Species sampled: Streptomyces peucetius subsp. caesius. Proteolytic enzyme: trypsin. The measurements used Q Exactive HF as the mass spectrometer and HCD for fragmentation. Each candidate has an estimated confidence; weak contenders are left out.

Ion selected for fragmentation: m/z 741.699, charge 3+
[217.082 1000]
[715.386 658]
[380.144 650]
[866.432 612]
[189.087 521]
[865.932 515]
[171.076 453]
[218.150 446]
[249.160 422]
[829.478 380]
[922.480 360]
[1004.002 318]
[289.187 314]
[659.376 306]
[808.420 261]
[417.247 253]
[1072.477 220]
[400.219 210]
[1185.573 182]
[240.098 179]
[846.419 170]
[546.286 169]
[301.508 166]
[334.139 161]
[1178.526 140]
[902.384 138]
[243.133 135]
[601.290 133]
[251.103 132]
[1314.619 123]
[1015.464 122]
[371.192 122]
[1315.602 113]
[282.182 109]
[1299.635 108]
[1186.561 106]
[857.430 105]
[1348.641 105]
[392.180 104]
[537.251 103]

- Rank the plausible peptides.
  TDYLDADLRDTDGILEQAAK - 99%

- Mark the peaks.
  - y2+, 218.150
- y3+, 289.187
- y4+, 417.247
- y5+, 546.286
- y6+, 659.376
- y8+, 829.478
- y13++, 715.386
- y15++, 808.420
- y16++, 865.932
- y17++, 922.480
- y18++, 1004.002
- b2+, 217.082
- b3+, 380.144
- b10+, 1178.526
- y4-NH3+, 400.219
- y12-NH3+, 1299.635
- y16-NH3++, 857.430
- a2+, 189.087
- LE internal, 243.133
- LEQ internal, 371.192
- DYL internal, 392.180
- y16++ iso1, 866.432